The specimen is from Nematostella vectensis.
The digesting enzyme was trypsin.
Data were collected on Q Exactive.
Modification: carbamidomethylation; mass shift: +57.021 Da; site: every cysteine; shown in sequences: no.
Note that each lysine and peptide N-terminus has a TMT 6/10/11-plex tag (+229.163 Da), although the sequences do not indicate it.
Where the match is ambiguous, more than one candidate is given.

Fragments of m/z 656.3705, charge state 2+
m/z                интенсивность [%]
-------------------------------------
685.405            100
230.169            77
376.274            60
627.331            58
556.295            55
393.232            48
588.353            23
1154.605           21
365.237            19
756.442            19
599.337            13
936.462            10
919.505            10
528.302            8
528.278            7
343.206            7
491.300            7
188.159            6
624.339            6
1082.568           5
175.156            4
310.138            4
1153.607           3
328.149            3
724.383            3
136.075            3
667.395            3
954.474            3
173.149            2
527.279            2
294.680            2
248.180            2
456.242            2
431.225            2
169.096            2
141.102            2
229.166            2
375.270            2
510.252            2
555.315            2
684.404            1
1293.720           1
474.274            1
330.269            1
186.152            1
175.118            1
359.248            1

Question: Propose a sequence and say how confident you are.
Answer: YYAPPDK
How sure: very strong, 99%

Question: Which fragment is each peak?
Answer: [(376.274, "y(1)"), (491.300, "y(2)"), (588.353, "y(3)"), (685.405, "y(4)"), (343.206, "y(4)²⁺"), (756.442, "y(5)"), (919.505, "y(6)"), (393.232, "b(1)"), (556.295, "b(2)"), (627.331, "b(3)"), (724.383, "b(4)"), (936.462, "b(6)"), (359.248, "y(1)-NH3"), (474.274, "y(2)-NH3"), (667.395, "y(4)-H2O"), (365.237, "a(1)"), (528.302, "a(2)"), (599.337, "a(3)"), (141.102, "internal AP-CO"), (169.096, "internal AP"), (310.138, "internal PPD"), (136.075, "Y immonium"), (230.169, "intact tag")]

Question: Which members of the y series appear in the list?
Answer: y1, y2, y3, y4, y5 and y6.

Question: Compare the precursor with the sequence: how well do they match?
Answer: With a calculated m/z of 656.3711, the error comes to -0.9 ppm.

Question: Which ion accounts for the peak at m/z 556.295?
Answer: That's b(2) at m/z 556.295, in other words the first 2 residues (YY), charge 1+.

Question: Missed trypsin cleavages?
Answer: No.